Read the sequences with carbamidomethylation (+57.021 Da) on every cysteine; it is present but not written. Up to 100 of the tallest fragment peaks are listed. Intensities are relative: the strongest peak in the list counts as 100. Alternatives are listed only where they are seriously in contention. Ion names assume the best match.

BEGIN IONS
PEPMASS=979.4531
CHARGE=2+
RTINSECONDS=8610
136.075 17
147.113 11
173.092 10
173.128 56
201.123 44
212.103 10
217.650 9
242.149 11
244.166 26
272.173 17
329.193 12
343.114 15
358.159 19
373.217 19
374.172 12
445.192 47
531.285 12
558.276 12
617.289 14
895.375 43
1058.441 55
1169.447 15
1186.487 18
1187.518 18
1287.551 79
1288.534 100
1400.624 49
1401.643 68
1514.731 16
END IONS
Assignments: 272.173: y2 +PR; 373.217: y3 +T; 617.289: y5 +ED; 895.375: y7 +YD; 1058.441: y8 +Y; 1186.487: y9 +Q; 1287.551: y10 +T; 1400.624: y11 +L; 201.123: b2 +SI; 445.192: b4 +ED; 558.276: b5 +I; 173.128: a2; 358.159: internal IED; 136.075: imm(Y)
Peptide: SIEDILTQYYDEDTPR [99%]
Modified residues: none; Chemical formula: C85H128N20O33; Share of listed intensity explained: 59%; Bonds covered: 10 of 15; Species: Mytilus edulis; Residues whose order the peaks leave open: S1-I2, E3-D4, Y10-D11, E12-D13, P15-R16

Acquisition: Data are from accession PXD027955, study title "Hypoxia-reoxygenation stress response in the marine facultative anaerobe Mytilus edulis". organism=Mytilus edulis. Conditions of this sample: material: digestive gland mitochondria; extract: phosphoprotein enrichment; treatment: hypoxia-reoxygenation (10 min anoxia, 15 min reoxygenation). Peptides were produced with trypsin as the protease. The instrument used was Q Exactive.